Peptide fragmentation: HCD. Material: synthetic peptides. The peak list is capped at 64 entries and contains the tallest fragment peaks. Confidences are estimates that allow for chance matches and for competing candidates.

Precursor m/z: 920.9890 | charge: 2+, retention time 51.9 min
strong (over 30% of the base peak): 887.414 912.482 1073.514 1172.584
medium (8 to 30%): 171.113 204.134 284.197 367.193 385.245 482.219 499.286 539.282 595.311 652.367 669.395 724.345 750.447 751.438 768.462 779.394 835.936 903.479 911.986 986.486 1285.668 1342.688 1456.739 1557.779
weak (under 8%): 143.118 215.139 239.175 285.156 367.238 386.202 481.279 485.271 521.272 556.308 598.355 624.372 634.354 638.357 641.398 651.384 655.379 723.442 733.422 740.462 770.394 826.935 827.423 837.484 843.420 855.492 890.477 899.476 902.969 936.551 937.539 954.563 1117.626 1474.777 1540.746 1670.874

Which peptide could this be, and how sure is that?
GILTNGLVSVYELDYGK (almost certain, 99%)

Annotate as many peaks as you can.
143.12 (a_2+), 171.11 (b_2+), 204.13 (y_2+), 215.14 (internal-LT), 284.20 (b_3+), 285.16 (internal-NGL), 367.19 (y_3+), 367.24 (b_4-H2O+), 385.25 (b_4+), 386.20 (internal-LTNG), 481.28 (b_5-H2O+), 482.22 (y_4+), 499.29 (b_5+), 539.28 (b_6-NH3+), 556.31 (b_6+), 595.31 (y_5+), 641.40 (a_7+), 651.38 (b_7-H2O+), 652.37 (b_7-NH3+), 669.40 (b_7+), 724.35 (y_6+), 740.46 (a_8+), 750.45 (b_8-H2O+), 751.44 (b_8-NH3+), 768.46 (b_8+), 770.39 (y_14-H2O++), 779.39 (y_14++), 826.94 (y_15-H2O++), 827.42 (y_15-NH3++), 835.94 (y_15++), 837.48 (b_9-H2O+), 855.49 (b_9+), 887.41 (y_7+), 911.99 (parent-H2O++), 912.48 (parent-NH3++), 936.55 (b_10-H2O+), 937.54 (b_10-NH3+), 954.56 (b_10+), 986.49 (y_8+), 1073.51 (y_9+), 1117.63 (b_11+), 1172.58 (y_10+), 1285.67 (y_11+), 1342.69 (y_12+), 1456.74 (y_13+), 1474.78 (b_14+), 1540.75 (y_14-NH3+), 1557.78 (y_14+), 1670.87 (y_15+)

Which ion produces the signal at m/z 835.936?
Ion: y_15++. m/z: 835.936. Corresponds to the last 15 residues (LTNGLVSVYELDYGK), charge 2+.

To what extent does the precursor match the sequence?
The theoretical m/z is 920.9882, which gives an error of +0.9 ppm.